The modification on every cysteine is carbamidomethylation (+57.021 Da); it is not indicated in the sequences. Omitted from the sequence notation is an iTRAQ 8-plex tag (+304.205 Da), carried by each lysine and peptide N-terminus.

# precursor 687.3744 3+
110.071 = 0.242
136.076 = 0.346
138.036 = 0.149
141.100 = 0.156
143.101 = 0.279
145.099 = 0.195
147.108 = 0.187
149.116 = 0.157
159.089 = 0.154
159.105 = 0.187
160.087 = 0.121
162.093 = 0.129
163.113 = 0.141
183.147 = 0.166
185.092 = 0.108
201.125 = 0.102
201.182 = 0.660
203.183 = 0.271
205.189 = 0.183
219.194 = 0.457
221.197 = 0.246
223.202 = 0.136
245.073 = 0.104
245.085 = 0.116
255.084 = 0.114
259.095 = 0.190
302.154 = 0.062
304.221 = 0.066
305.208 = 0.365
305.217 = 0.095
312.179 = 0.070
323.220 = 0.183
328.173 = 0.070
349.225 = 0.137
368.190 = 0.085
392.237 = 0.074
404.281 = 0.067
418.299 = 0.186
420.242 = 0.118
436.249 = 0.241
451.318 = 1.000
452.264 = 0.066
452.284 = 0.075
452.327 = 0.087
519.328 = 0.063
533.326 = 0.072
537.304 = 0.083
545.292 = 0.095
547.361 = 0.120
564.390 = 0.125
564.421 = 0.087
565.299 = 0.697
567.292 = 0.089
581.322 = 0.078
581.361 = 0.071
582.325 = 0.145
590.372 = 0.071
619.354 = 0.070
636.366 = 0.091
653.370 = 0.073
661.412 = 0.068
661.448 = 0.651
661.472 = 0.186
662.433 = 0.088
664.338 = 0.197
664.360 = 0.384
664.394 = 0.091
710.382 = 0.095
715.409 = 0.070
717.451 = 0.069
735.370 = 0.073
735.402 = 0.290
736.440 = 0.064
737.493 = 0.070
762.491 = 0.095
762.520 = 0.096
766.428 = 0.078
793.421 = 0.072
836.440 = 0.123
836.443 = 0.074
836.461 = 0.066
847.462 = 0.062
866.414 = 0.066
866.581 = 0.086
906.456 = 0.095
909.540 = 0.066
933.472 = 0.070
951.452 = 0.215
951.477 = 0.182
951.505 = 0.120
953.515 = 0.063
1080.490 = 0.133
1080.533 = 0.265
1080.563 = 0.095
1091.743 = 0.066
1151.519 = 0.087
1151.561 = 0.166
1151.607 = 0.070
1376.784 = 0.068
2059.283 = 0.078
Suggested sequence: MEVATDEAFTPIK
Conf.: firm, 99%
Next best: -
Mods: only the fixed ones | Formula: C78[13C]14H150N20[15N]2O28S | Calculated mass: 2059.1121 Da | Precursor error: -5.2 ppm | Bonds covered: 11 of 12 | Precursor neutral mass: 2059.101 Da | Order not shown by the fragments: P11-I12
Annotation: [(436.249, "b_1"), (451.318, "y_1"), (537.304, "a_2"), (565.299, "b_2"), (636.366, "a_3"), (661.448, "y_3"), (664.360, "b_3"), (735.402, "b_4"), (762.491, "y_4"), (836.443, "b_5"), (933.472, "b_6-18"), (951.477, "b_6"), (1080.533, "b_7"), (1151.561, "b_8")]

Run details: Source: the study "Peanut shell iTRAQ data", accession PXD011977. organism=Arachis hypogaea. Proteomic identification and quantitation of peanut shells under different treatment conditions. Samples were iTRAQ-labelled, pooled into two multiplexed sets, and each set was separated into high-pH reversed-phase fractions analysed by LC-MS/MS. Conditions of this sample: run type: fraction series; material: shell; extract: high-pH reversed-phase peptide fraction; itraq channels: mixed treatment conditions. For digestion, trypsin was used. Mass spectrometer: TripleTOF 5600.